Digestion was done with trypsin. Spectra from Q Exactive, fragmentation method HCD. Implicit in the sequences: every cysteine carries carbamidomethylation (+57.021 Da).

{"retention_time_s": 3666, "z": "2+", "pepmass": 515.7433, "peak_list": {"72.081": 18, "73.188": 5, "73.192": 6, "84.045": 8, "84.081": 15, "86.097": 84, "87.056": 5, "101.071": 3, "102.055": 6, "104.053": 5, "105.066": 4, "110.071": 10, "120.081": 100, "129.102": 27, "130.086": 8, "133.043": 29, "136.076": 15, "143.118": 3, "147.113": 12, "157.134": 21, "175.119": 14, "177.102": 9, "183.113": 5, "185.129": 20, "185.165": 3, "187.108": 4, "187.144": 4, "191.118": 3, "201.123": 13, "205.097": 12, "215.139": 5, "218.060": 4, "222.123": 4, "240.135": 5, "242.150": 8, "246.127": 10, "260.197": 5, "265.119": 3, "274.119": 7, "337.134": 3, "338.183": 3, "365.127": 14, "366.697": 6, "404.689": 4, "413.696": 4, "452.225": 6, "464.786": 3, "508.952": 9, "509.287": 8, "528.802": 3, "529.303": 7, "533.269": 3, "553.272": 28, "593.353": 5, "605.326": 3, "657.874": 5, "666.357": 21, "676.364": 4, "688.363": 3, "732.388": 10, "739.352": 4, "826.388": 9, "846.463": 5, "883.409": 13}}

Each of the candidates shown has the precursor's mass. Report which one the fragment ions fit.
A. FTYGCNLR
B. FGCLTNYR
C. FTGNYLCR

B

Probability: 99%
What each peak is:
120.08 imm(F)
86.10 imm(L/I)
133.04 imm(C(cam))
553.27 y4
666.36 y5
136.08 imm(Y)
365.13 b3
175.12 y1
883.41 y7
205.10 b2
826.39 y6
177.10 a2
452.23 y3
87.06 imm(N)
215.14 internal-LT
187.14 internal-LT-CO
413.70 y6^2
218.06 internal-GC
404.69 y6-H2O^2
337.13 a3
338.18 y2